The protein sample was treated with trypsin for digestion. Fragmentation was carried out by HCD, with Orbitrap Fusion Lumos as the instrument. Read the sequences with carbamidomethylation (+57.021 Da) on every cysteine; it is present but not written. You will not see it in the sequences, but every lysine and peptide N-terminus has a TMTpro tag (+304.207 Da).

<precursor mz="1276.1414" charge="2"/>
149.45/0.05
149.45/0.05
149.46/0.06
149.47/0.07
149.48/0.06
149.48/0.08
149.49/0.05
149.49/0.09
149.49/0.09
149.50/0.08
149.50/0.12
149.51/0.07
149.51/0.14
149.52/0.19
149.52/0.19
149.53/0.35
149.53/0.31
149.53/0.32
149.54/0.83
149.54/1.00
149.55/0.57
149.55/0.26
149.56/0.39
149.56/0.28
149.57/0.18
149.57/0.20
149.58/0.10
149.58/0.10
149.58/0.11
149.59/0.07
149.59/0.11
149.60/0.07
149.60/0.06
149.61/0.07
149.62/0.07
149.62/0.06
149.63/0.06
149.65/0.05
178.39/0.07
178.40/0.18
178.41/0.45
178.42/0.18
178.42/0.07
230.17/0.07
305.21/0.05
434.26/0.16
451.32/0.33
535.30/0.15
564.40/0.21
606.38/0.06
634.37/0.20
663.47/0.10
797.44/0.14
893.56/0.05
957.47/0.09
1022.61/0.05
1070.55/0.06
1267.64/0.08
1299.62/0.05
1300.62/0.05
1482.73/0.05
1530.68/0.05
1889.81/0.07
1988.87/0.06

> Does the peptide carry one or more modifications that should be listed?
The answer is no.

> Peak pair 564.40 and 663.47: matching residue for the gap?
It works out to 99.07, which fits valine (V) (residue mass 99.07).

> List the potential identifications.
ETVYCLNDDDETEVLK
How sure: high

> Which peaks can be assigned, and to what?
305.21: tag ion
434.26: b1
451.32: y1
535.30: b2
564.40: y2
606.38: a3
634.37: b3
663.47: y3
797.44: b4
893.56: y5
957.47: b5
1022.61: y6
1070.55: b6
1267.64: p-NH3 2+
1299.62: b8
1300.62: b8 isotope

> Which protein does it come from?
X-ray repair cross-complementing protein 5 (XRCC5, P13010), residues 292 to 307.